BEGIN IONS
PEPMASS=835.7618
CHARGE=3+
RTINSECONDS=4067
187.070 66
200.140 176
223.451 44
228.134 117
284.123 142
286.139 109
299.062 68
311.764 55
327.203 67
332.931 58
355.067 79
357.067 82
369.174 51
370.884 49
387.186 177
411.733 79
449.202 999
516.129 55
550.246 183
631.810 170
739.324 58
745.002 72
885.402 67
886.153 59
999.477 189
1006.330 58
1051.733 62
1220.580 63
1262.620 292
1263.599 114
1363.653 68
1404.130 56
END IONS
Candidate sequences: {"NIVVM(ox)EEVVITPPYQVENCKGK": 0.60, "something unlisted": 0.40}
Neutral mass: 2504.264 Da
Peaks accounted for: a_2 at 200.140, b_2 at 228.134, b_3 at 327.203, y_11 2+ at 631.810, y_11 at 1262.620, y_12 at 1363.653

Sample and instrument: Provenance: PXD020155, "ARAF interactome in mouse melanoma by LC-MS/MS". organism=Mus musculus. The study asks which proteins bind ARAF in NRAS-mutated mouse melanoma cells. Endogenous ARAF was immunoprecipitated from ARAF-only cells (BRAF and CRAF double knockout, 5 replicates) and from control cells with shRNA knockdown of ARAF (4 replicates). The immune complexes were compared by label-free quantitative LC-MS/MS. Recorded for this sample: strain: NRAS-mutated mouse melanoma cells; material: cultured melanoma cells; medium: HAM F-12 with 10% fetal bovine serum; extract: anti-ARAF immunoprecipitation, on-bead tryptic digest. The proteins underwent trypsin digestion. The instrument in this experiment was Q Exactive HF-X; ions were fragmented by HCD.